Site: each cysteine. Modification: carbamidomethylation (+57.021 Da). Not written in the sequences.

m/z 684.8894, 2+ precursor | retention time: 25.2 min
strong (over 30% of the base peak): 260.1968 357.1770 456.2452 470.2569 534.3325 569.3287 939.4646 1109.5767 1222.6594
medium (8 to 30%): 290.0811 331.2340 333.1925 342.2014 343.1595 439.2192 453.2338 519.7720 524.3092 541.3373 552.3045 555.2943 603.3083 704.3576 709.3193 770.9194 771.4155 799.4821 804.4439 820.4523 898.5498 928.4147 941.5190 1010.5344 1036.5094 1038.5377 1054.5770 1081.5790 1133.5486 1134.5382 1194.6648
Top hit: WDERPLAAVALK, good
Modifications: none | Calculated monoisotopic mass: 1367.7561 Da | Protein's organism: Myxococcus xanthus
Interpreted peaks:
* 260.1968 = y2
* 331.2340 = y3
* 534.3325 = y10++
* 939.4646 = b8
* 1038.5377 = b9
* 519.7720 = b9++
* 1109.5767 = b10
* 555.2943 = b10++
* 1222.6594 = b11
* 1081.5790 = a10
* 1194.6648 = a11

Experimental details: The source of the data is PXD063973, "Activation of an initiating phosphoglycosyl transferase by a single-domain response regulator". The sample originates from Myxococcus xanthus DK 1622. Conditions of this sample: strain: DK1622 background; material: cells. Proteolysis was carried out with trypsin. Instrument: Orbitrap Exploris 480, HCD.